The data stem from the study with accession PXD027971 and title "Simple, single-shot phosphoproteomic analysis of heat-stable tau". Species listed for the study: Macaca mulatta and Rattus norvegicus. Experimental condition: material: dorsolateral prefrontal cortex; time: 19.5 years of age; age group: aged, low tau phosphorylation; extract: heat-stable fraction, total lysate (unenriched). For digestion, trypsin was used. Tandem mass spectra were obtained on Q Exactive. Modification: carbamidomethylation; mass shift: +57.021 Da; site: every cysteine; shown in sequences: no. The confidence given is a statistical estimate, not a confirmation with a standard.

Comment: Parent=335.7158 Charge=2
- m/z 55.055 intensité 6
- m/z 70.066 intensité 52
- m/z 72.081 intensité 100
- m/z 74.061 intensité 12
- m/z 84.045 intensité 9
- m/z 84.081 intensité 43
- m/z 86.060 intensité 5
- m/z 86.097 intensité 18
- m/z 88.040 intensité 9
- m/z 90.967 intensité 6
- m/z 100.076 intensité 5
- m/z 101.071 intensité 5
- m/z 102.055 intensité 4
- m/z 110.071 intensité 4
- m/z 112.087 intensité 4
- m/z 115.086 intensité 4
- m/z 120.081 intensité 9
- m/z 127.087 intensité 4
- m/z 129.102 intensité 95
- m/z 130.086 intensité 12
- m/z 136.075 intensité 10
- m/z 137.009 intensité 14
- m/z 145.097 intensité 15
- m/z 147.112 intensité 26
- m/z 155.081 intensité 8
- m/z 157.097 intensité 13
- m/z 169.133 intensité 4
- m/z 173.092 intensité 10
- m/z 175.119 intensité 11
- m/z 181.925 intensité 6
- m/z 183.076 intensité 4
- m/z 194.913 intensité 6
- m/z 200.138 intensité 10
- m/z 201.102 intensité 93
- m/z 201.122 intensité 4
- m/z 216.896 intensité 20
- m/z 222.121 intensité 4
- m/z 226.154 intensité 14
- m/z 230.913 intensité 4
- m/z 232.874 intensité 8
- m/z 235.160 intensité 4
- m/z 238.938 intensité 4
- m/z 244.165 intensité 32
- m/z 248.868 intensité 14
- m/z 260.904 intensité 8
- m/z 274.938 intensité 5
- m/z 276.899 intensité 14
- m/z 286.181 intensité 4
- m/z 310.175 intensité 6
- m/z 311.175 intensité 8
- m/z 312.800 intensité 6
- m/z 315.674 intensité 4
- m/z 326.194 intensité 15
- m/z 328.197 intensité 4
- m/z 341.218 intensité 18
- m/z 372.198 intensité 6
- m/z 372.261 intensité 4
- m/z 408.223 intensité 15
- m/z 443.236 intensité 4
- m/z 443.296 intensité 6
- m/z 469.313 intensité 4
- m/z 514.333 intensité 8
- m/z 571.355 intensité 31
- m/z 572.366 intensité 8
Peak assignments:
immonium P	70.066
immonium V	72.081
immonium K-NH3	84.081
a2	129.102
y1-NH3	130.086
y1	147.112
b2	157.097
a3	200.138
y2-H2O	226.154
y2	244.165
y6++	286.181
GAAK internal	328.197
y3	372.261
y4	443.296
y5	514.333
y6	571.355
Proposed peptide: VGAAKPK (almost certain)
Elemental formula: C30H55N9O8
Calculated monoisotopic mass: 669.4174 Da
Precursor mass error: -0.5 ppm
Bonds covered: 6 of 6